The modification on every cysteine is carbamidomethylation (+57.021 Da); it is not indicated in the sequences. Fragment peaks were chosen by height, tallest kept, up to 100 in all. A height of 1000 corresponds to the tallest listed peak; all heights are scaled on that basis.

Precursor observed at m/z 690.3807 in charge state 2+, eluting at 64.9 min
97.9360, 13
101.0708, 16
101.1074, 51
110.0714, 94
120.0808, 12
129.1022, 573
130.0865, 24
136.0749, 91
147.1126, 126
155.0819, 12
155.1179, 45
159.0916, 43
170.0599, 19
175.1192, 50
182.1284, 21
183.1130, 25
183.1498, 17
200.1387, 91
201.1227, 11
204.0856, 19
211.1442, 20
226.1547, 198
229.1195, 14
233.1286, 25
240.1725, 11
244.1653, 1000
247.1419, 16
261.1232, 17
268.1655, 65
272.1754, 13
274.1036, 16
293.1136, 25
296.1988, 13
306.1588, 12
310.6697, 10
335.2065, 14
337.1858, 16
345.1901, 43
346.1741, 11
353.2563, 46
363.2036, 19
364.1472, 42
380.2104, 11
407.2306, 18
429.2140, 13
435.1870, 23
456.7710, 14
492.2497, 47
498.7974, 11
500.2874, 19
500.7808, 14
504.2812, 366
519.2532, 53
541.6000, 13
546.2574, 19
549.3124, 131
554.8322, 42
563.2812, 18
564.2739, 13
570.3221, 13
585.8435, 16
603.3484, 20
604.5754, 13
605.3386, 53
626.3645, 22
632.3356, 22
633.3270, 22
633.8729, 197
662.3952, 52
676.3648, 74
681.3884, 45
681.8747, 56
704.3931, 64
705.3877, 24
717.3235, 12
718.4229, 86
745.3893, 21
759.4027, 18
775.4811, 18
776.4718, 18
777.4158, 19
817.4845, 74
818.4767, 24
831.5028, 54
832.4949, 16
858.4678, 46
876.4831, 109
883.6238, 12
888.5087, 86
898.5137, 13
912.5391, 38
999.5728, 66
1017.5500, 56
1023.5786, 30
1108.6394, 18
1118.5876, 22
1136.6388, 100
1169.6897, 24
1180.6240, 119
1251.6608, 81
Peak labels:
147.1126: y1 +K
244.1653: y2 +P
407.2306: y3 +Y
504.2812: y4 +P
603.3484: y5 +V
704.3931: y6 +T
817.4845: y7 +I
888.5087: y8 +A
1017.5500: y9 +E
1180.6240: y10 +Y
1251.6608: y11 +A
200.1387: b2 +KA
363.2036: b3 +Y
492.2497: b4 +E
563.2812: b5 +A
676.3648: b6 +I
777.4158: b7 +T
876.4831: b8 +V
129.1022: y1-H2O
130.0865: y1-NH3
226.1547: y2-H2O
182.1284: b2-H2O
183.1130: b2-NH3
345.1901: b3-H2O
346.1741: b3-NH3
546.2574: b5-NH3
759.4027: b7-H2O
380.2104: b7-H2O(2+)
858.4678: b8-H2O
1118.5876: b10-H2O
101.1074: a1
335.2065: a3
681.8747: prec-NH3(2+)
201.1227: int TV
233.1286: int PY-CO
261.1232: int PY
293.1136: int YE
364.1472: int AYE
435.1870: int AYEA
136.0749: imm Y
Ranked matches:
1. KAYEAITVPYPK (0.99)
Modified residues: none; Elemental formula: C66H102N14O18; Mass error: -2.0 ppm; Intensity explained: 66%; Cleavages seen: 11 of 11; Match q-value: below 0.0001; Protein: ATP synthase subunit d, mitochondrial (NEMVEDRAFT_v1g191692, A7SNG9); Location: 72-83; Taxon: Nematostella vectensis; Neutral mass: 1378.747 Da

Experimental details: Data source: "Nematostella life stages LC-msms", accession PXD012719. The biological material was derived from Nematostella vectensis. The protease used was trypsin. Data were collected with HCD fragmentation on Q Exactive.